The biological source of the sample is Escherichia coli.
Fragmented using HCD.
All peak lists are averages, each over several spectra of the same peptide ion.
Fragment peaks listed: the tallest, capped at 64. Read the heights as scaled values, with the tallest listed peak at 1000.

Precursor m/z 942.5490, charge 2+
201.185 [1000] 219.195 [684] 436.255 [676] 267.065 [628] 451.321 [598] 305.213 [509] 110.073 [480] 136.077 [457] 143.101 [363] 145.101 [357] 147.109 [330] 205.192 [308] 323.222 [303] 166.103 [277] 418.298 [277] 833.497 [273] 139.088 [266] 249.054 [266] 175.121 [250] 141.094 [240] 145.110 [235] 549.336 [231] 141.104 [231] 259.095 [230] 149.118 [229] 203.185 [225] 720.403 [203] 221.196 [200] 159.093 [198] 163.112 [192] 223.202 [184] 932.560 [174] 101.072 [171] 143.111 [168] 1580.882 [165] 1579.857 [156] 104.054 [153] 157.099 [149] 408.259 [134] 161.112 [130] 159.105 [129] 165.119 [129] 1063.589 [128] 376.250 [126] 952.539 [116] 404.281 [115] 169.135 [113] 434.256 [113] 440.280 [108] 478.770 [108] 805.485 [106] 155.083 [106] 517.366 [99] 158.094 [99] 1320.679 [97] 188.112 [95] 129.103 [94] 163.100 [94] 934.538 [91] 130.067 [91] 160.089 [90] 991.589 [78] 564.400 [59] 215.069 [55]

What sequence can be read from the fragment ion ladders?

A neutral mass of 1883.083 Da follows from the precursor at m/z 942.5490 with charge 2+.

Start at 19.018 (water plus a proton) and follow the y series from the C-terminus:
y1 451.321: +432.303 = K(+304.21)
y2 564.400: +113.079 = L/I
y? 952.539: +388.139 = a gap, left open
Last y ion to MH+: 931.55 = a gap, left open

The b series goes from the N-terminus, and its starting value is a proton (1.007):
b1 436.255: +435.248 = M with the terminal +304.21
b2 549.336: +113.081 = L/I
b4 720.403: +171.067 = tentatively G + N, order unknown
b5 833.497: +113.094 = L/I
b6 932.560: +99.063 = V
b7 1063.589: +131.029 = M
b9 1320.679: +257.090 = tentatively E + Q, order unknown
From: last b ion; to: whole peptide (MH+ - H2O); difference: 545.40 = tentatively K(+304.21) + L/I, order unknown

The steps fix [iTRAQ8plex]-ML<gap 171.067>LVM<gap 257.090>LK[iTRAQ8plex], where a mass stands for residues that they leave open. Mass does not tell L from I, so L stands for either.

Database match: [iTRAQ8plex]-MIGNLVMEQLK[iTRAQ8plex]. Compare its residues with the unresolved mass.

GN accounts for the 171.067 gap (calc. 171.064).
EQ accounts for the 257.090 gap (calc. 257.101).
Peptide mass: 1883.083 Da (calculated).

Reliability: near certain, 99%
Explained peaks:
imm Q	101.072
imm M	104.054
tag ion	305.213
a1	408.259
b1	436.255
y1	451.321
b2	549.336
y2	564.400
b4	720.403
a5	805.485
b5	833.497
b6	932.560
y5-H2O	934.538
y5	952.539
b7	1063.589
b9	1320.679